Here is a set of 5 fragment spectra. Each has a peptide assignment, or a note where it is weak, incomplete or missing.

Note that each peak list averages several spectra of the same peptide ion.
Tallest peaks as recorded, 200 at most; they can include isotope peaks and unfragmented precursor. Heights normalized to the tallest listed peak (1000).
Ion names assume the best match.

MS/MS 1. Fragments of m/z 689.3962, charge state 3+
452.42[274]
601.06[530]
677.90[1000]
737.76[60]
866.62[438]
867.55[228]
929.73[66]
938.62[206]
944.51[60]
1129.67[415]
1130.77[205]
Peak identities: 866.62 [y4]; 1129.67 [b8]; 601.06 [b9++ +A]; 867.55 [y4 iso1]; 1130.77 [b8 iso1]
First choice: (itraq8)-VVDLADIVANN(deam)WK(itraq8), speculative, 30%; (itraq8)-VVDLADIVAN(deam)NWK(itraq8), speculative, 25%
Positional isomers that this scan does not fully resolve.

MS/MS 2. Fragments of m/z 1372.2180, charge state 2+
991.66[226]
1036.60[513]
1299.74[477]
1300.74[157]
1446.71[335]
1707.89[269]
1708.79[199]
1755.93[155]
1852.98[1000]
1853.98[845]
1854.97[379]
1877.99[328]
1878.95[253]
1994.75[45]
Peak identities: 1707.89 [y12]; 1877.99 [y14 +AV]; 1036.60 [b7]; 1852.98 [b14]; 1708.79 [y12 iso1]; 1853.98 [b14 iso1]; 1878.95 [y14 iso1]
First choice: (itraq8)-VYALDAVFDNPEDVPEDVK(itraq8), tentative, 60%

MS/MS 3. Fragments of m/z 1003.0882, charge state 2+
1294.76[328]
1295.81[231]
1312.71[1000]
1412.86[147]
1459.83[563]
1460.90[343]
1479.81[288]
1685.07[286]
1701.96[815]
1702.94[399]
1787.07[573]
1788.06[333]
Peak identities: 1312.71 [y9]; 1459.83 [y10 +F]; 1479.81 [b10-H2O]; 1460.90 [y10 iso1]
First choice: (itraq8)-QLFHPEQLISGK(itraq8), tentative, 60%

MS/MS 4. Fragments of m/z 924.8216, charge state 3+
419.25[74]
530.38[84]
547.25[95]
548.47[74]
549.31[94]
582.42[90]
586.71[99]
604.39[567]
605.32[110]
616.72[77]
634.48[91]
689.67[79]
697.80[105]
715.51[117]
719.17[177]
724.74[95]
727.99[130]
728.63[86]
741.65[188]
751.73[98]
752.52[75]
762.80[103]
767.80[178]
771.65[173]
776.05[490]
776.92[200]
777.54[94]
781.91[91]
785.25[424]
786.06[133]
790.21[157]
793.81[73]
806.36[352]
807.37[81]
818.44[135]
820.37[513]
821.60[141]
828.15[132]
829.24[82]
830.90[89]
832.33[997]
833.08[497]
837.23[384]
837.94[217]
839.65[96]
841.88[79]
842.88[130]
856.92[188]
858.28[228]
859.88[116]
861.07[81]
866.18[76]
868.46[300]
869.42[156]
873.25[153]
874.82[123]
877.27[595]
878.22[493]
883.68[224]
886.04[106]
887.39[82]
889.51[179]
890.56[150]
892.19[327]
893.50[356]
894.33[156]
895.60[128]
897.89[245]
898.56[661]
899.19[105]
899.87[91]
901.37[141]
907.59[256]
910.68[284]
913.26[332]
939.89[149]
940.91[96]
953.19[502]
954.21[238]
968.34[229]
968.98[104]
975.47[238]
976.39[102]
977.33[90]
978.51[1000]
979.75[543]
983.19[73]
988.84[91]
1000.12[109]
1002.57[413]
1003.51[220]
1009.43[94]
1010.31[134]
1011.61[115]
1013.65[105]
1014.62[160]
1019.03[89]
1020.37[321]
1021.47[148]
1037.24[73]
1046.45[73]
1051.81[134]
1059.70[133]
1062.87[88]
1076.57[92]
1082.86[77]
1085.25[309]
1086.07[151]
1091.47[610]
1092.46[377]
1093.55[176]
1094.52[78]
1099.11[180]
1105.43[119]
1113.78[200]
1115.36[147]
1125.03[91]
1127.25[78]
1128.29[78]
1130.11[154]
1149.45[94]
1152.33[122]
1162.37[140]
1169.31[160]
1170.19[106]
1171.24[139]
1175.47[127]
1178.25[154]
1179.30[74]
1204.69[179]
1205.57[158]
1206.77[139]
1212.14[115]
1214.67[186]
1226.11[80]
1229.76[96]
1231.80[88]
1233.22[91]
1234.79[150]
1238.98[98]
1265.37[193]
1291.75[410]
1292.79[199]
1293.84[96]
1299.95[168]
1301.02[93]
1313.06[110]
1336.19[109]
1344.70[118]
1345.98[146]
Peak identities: 604.39 [y6]; 719.17 [y7 +D]; 806.36 [y8 +S]; 978.51 [y10 +TA]; 1091.47 [y11 +I]; 1204.69 [y12 +I]; 1291.75 [y13 +S]; 771.65 [y15++ +LH]; 1178.25 [y23++]; 634.48 [b3 +(itraq8)-IES]; 820.37 [b5 +AD]; 1020.37 [b7 +SI]; 1344.70 [b10 +PNL]; 785.25 [b12++ +HS]; 841.88 [b13++ +I]; 1085.25 [b18++]; 776.05 [b12-H2O++]; 547.25 [y5 or b2]; 877.27 [y9 or y17++]; 1113.78 [b19++ or y22++]; 1214.67 [b21++ or b9-NH3]; 605.32 [y6 iso1]; 807.37 [y8 iso1]; 1021.47 [b7 iso1]; 1092.46 [y11 iso1]; 1205.57 [y12 iso1]; 1292.79 [y13 iso1]
First choice: (itraq8)-IESADSIPNLHSIITASDGAMVAR, firm, 99%

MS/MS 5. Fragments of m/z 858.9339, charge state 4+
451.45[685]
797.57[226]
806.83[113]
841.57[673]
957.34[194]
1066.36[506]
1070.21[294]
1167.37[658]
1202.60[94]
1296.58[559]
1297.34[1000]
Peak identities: 451.45 [y1 +K(itraq8)]; 841.57 [y4 +C(cam)TE]; 957.34 [b17++]; 1296.58 [b23++]
First choice: (itraq8)-HTGPGILSMANAGANTN(deam)GSQFFIC(cam)TEK(itraq8), tentative, 40%; (itraq8)-HTGPGILSMANAGAN(deam)TNGSQFFIC(cam)TEK(itraq8), speculative, 5%; (itraq8)-HTGPGILSMAN(deam)AGANTNGSQFFIC(cam)TEK(itraq8), speculative, 5%
Positional isomers that this scan does not fully resolve.

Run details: Species of origin: Arabidopsis thaliana. Fragmentation was carried out by CID. MS2 resolution: low (0.5 m/z tolerance).